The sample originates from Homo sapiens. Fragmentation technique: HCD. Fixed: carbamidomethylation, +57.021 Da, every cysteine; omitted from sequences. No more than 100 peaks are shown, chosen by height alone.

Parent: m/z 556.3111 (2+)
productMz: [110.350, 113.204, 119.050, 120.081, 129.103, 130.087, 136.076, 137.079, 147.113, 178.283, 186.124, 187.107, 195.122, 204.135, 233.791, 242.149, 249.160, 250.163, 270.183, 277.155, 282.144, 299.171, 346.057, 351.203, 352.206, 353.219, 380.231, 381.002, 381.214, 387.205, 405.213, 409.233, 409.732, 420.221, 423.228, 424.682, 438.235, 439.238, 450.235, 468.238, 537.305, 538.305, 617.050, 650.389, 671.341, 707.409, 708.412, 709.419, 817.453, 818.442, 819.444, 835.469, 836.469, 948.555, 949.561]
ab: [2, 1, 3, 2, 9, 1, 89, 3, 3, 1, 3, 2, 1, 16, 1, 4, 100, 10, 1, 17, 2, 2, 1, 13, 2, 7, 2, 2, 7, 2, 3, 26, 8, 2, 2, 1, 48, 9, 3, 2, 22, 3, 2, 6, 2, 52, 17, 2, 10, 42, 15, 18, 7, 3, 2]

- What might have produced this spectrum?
  1. YLQGLVSFGK, 99%

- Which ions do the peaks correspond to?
  a_2 249.16
immonium Y 136.08
y_7 707.41
y_4 438.24
y_8-NH3 818.44
y_8-H2O++ 409.23
y_5 537.31
y_8 835.47
y_7 M+1 708.41
b_2 277.16
y_2 204.14
y_8-NH3 M+1 819.44
y_3 351.20
y_8-H2O 817.45
a_2 M+1 250.16
y_1-H2O 129.10
y_4 M+1 439.24
y_8-H2O++ M+1 409.73
y_8 M+1 836.47
y_6 650.39
int LQ 242.15
b_3 405.21
y_5 M+1 538.31
y_2-H2O 186.12
immonium Y M+1 137.08
y_1 147.11
y_9 948.56
y_7 M+2 709.42
b_3-H2O 387.21
y_3 M+1 352.21
y_4-H2O 420.22
y_9 M+1 949.56
int LQG 299.17
immonium F 120.08
y_2-NH3 187.11
y_1-NH3 130.09
int GLV 270.18

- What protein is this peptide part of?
  Kallikrein-4 (KLK4, Q9Y5K2), residues 216 to 225.